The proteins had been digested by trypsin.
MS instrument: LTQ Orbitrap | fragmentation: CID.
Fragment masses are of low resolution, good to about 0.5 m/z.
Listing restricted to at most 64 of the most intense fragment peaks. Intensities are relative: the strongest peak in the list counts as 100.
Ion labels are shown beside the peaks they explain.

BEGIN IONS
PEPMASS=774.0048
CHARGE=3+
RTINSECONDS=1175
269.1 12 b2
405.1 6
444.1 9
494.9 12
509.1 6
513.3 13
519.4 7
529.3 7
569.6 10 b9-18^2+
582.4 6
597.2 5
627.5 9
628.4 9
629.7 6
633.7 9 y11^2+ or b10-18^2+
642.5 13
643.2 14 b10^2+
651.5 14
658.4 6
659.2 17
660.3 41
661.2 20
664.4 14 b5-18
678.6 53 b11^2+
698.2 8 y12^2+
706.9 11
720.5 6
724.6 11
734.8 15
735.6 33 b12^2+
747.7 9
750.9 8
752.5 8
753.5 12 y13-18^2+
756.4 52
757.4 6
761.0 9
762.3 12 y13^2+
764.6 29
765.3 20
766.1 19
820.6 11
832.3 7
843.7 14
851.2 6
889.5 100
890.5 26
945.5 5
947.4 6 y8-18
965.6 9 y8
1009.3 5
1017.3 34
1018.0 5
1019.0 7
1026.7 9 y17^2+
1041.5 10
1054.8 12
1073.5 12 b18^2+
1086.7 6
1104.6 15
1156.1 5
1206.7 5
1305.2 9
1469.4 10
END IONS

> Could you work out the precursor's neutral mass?
Using (m/z − 1.00728) × 3, the mass is 2318.993 Da.

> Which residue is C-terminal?
Arginine, R.

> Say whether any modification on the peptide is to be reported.
Modifications to report: none.

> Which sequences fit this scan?
MHHIYDEETQANSPEAYER (high, 99%)

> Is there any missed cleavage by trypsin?
Count: 0.